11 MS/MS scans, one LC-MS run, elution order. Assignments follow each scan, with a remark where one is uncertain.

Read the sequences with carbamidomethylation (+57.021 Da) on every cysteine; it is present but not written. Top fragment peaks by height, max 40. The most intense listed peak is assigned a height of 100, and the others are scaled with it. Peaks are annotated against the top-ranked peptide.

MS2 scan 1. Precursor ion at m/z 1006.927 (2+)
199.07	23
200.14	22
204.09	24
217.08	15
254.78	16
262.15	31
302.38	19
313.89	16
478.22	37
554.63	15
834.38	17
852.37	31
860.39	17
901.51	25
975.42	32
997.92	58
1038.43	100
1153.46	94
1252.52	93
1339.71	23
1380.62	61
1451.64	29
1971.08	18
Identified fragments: {"y(2) +SR": 262.15, "y(4) +SE": 478.22, "y(8)": 852.37, "y(10) +GE": 1038.43, "y(11) +D": 1153.46, "y(12) +V": 1252.52, "y(13) +K": 1380.62, "y(14) +A": 1451.64, "y(16)^2 +SE": 834.38, "b(2) +ES": 217.08, "b(8)": 860.39, "b(9) +D": 975.42, "b(2)-H2O": 199.07, "prec-H2O^2": 997.92, "internal AK": 200.14}
Call: ESESEAKVDGETASDSESR
Match probability: 99%
Modified residues: none
Calculated monoisotopic mass: 2011.8454 Da
Share of listed intensity explained: 81%
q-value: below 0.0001
Protein's organism: Homo sapiens

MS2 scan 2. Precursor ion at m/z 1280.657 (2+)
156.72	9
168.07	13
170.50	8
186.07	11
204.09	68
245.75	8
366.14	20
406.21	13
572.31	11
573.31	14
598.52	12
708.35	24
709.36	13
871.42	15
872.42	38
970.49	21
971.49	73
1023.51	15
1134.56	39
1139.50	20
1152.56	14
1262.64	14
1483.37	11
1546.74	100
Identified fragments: -
Call: none found

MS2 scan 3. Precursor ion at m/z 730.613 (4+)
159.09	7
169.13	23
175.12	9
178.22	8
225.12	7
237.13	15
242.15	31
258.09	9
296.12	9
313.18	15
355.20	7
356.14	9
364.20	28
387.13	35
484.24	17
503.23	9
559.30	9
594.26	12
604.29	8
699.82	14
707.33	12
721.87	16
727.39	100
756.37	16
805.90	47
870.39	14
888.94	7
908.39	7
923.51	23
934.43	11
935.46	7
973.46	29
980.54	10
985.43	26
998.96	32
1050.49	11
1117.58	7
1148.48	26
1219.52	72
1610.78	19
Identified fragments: {"y(6)": 727.39, "y(6)^2": 364.20, "y(8) +PV": 923.51, "b(5)": 503.23, "b(13)^2": 699.82, "b(14)^2 +I": 756.37, "b(15) +V": 1610.78, "b(15)^2": 805.90, "b(17)^2 +PC": 934.43, "b(18)^2 +E": 998.96, "y(4)-H2O^2": 242.15, "y(6)-H2O^2": 355.20, "internal PC": 258.09, "internal PEE": 356.14, "internal PCE": 387.13, "internal PEEK": 484.24}
Call: AKDTSSEEVNLSHIVPCEPVPEEKPK
Match probability: 60%
Another precursor seems to contribute: IQAYDYLECSAK (2+), giving b(3) 313.18, y(6) 707.33, y(7) 870.39, y(8) 985.43, y(9) 1148.48, y(10) 1219.52

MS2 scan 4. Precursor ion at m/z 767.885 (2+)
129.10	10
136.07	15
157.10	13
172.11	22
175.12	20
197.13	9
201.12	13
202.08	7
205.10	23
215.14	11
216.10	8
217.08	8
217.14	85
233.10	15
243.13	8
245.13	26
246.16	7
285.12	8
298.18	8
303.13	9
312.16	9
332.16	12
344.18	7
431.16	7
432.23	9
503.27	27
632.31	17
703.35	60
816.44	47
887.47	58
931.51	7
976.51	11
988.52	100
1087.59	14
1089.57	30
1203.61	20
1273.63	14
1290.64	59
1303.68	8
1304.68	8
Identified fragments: -
Call: none found

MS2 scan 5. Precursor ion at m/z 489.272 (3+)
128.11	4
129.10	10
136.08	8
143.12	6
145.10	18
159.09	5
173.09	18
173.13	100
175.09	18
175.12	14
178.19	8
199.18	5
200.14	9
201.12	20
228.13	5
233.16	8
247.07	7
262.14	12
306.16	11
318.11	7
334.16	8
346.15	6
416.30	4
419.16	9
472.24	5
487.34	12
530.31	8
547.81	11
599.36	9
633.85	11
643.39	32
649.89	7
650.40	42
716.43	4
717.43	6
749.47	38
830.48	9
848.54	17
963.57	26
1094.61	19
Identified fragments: -
Call: none found
Several fragments fit a peptide of similar m/z: TVTAMDVVYALKR (3+), giving y(1) 175.12, b(2) 201.12, y(3) 416.30, y(4) 487.34, y(5) 650.40, y(6) 749.47, y(7) 848.54, y(8) 963.57, y(9) 1094.61

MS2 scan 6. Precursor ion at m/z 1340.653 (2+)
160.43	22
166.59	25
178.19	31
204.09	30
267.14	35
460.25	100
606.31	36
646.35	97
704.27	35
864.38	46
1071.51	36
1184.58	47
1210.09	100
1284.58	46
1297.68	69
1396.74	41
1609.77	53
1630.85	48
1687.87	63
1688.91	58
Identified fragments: {"y(4)": 460.25, "y(6) +SV": 646.35, "y(9) +YFD": 1071.51, "y(10) +L": 1184.58, "y(11) +L": 1297.68, "y(12) +V": 1396.74, "y(14) +PH": 1630.85, "y(15) +G": 1687.87, "b(7)": 864.38, "b(11)": 1284.58, "b(14) +VLL": 1609.77, "b(21)^2": 1210.09}
Call: YVSHFETEGPHVLLYFDSVPTSR
Match probability: 90%
Modified residues: none
Calculated monoisotopic mass: 2679.2969 Da
Share of listed intensity explained: 73%
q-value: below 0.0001

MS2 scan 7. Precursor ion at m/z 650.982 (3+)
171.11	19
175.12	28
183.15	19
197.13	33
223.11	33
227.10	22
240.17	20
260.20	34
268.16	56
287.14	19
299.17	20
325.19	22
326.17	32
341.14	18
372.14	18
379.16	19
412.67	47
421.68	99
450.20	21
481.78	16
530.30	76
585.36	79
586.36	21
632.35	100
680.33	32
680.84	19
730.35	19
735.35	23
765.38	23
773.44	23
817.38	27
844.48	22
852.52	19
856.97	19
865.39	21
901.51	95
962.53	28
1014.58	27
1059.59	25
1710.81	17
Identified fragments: -
Call: no peptide assigned

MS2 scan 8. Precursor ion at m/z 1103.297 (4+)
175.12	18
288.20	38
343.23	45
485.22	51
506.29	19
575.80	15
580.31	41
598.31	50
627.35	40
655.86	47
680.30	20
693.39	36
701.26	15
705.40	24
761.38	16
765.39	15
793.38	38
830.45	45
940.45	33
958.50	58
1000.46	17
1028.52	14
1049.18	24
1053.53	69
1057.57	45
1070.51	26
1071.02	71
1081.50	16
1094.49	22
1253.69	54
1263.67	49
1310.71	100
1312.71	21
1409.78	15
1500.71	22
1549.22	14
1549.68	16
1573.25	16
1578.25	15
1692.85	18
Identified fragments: -
Call: no reliable match

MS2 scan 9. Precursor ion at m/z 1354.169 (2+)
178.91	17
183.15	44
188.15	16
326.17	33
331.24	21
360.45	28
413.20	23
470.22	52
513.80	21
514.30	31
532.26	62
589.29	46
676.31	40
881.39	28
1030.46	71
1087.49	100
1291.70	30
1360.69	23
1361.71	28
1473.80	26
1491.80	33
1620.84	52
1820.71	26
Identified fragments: {"y(5)": 532.26, "y(6) +G": 589.29, "y(7) +S": 676.31, "y(11)": 1030.46, "y(12) +G": 1087.49, "b(13)": 1491.80, "b(14) +E": 1620.84, "b(12)-NH3": 1361.71, "b(13)-H2O": 1473.80, "internal PID": 326.17}
Call: FLKPLIDTEFSSIEGPGAESGPIDST
Match probability: 90%
Modified residues: none
Calculated monoisotopic mass: 2706.3276 Da
Share of listed intensity explained: 58%
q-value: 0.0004
Protein's organism: Homo sapiens

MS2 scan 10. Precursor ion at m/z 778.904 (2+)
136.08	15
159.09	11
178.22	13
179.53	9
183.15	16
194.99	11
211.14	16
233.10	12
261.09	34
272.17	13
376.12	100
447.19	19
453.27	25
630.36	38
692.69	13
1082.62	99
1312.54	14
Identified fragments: {"y(5)": 630.36, "y(9)": 1082.62, "b(2) +ME": 261.09, "b(3) +D": 376.12, "a(2)": 233.10, "internal PL-CO": 183.15, "internal PL": 211.14, "internal PLLE": 453.27}
Call: MEDVPLLEPLICK
Match probability: 90%
Modified residues: only the fixed ones
Calculated monoisotopic mass: 1555.7990 Da
Share of listed intensity explained: 74%
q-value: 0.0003
Protein's organism: Homo sapiens

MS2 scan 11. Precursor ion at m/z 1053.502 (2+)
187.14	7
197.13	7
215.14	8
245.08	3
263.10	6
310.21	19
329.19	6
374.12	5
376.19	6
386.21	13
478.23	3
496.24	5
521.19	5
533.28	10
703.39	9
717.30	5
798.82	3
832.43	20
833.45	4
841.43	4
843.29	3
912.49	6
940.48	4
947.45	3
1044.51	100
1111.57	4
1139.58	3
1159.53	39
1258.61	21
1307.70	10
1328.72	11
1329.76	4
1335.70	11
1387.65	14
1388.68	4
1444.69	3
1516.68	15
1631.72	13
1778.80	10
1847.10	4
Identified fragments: {"y(3) +PGR": 329.19, "y(4) +G": 386.21, "y(5) +F": 533.28, "y(7) +GL": 703.39, "y(8) +E": 832.43, "y(9) +D": 947.45, "y(10) +P": 1044.51, "y(12) +VD": 1258.61, "y(13) +E": 1387.65, "y(14) +E": 1516.68, "y(15) +D": 1631.72, "y(16) +F": 1778.80, "b(2) +LT": 215.14, "b(2)-H2O": 197.13, "b(3)-H2O": 310.21, "a(2)": 187.14, "internal DE": 245.08, "internal FD": 263.10, "internal DEE": 374.12, "internal IFD": 376.19, "internal FDEE": 521.19}
Call: LTIFDEEVDPDEGLFGPGR
Match probability: 99%
Modified residues: none
Calculated monoisotopic mass: 2104.9953 Da
Share of listed intensity explained: 70%
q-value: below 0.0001
Protein's organism: Homo sapiens

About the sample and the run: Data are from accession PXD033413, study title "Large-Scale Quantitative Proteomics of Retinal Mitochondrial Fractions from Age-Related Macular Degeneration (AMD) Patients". organism=Homo sapiens. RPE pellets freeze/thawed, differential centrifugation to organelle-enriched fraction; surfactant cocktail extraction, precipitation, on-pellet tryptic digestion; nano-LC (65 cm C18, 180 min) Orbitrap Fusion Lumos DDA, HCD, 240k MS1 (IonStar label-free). Recorded for this sample: material: retinal pigment epithelium, organelle-enriched fraction; clinical group: no AMD (Minnesota Grading System stage 1). The proteins underwent trypsin digestion. Spectra were acquired on Orbitrap Fusion Lumos.